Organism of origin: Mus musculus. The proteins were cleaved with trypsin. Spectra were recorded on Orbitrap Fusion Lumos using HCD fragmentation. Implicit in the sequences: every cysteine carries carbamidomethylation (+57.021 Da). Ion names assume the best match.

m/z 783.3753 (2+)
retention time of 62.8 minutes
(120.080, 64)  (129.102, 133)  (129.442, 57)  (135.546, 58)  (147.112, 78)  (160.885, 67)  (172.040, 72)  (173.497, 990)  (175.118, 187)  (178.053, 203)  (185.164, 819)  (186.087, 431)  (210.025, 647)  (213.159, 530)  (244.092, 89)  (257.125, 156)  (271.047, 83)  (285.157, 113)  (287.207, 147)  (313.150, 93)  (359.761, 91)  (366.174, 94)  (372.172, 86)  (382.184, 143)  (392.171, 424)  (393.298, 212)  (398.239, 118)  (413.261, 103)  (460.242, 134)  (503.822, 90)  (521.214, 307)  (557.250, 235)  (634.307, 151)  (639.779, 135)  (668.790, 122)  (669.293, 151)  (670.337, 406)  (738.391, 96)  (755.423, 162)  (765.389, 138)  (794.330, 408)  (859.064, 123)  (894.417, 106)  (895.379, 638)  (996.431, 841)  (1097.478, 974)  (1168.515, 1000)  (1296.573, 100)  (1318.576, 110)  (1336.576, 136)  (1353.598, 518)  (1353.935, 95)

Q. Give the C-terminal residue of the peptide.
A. Arginine [R].

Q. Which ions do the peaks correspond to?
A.
1168.515: y_10
1097.478: y_9
996.431: y_8
185.164: a_2
895.379: y_7
213.159: b_2
1353.598: y_12
186.087: internal GQ
392.171: y_3
794.330: y_6
521.214: y_4
175.118: y_1
257.125: internal GQA
634.307: y_5
669.293: y_12-NH3++ iso1
1336.576: y_12-NH3
639.779: y_11-H2O++
668.790: y_12-NH3++
398.239: b_4
285.157: internal VGQ
1296.573: y_11

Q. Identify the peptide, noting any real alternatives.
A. LVGQATTTCLEGCR
Conf.: very high, 99%
Next best: -

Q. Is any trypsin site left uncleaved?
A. The peptide contains none.

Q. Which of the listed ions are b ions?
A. b2 and b4.

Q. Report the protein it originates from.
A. Interferon regulatory factor 8 (Irf8, P23611), residues 215 to 228.

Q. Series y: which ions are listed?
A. y1, y3, y4, y5, y6, y7, y8, y9, y10, y11 and y12.